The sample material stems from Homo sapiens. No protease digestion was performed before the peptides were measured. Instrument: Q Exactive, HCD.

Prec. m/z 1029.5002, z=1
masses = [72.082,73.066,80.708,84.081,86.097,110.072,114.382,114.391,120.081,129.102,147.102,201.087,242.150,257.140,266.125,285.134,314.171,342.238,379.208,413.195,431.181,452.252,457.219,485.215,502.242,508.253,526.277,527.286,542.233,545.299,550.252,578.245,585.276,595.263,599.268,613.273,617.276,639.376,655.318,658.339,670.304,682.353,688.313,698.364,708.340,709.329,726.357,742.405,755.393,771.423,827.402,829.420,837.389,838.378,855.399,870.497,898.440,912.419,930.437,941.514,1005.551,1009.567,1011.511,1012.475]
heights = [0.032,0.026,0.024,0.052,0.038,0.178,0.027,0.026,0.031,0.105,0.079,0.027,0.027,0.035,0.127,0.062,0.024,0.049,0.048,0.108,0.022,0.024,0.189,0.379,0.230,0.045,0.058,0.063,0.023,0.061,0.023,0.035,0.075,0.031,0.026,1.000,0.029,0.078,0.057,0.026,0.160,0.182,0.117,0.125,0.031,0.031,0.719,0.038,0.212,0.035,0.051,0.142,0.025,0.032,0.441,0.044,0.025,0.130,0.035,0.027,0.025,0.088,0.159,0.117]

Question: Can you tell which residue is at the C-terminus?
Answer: Valine (V).

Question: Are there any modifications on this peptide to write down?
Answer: No reportable modification.

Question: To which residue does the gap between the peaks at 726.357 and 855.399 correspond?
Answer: A gap of 129.042 fits glutamate (E), residue mass 129.043.

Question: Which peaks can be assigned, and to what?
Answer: y5 (545.299), y6 +H (682.353), y7 +F (829.420), b2 +AE (201.087), b4 +FH (485.215), b5 +Q (613.273), b6 +I (726.357), b7 +E (855.399), b8 +G (912.419), y5-H2O (527.286), b5-H2O (595.263), b6-H2O (708.340), b6-NH3 (709.329), b7-H2O (837.389), b7-NH3 (838.378), a4 (457.219), a5 (585.276), a6 (698.364), a7 (827.402), parent-NH3 (1012.475), internal-QI (242.150), internal-FH-CO (257.140), internal-HQ (266.125), internal-FH (285.134), internal-HQI (379.208), internal-FHQ (413.195), internal-HQIE (508.253), internal-FHQI (526.277), internal-EFHQ (542.233), V immonium (72.082), L/I immonium (86.097), H immonium (110.072), F immonium (120.081)

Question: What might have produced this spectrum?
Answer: AEFHQIEGV (0.99)

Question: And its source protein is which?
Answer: Phenylalanine--tRNA ligase alpha subunit (FARSA, Q9Y285), residues 368 to 376.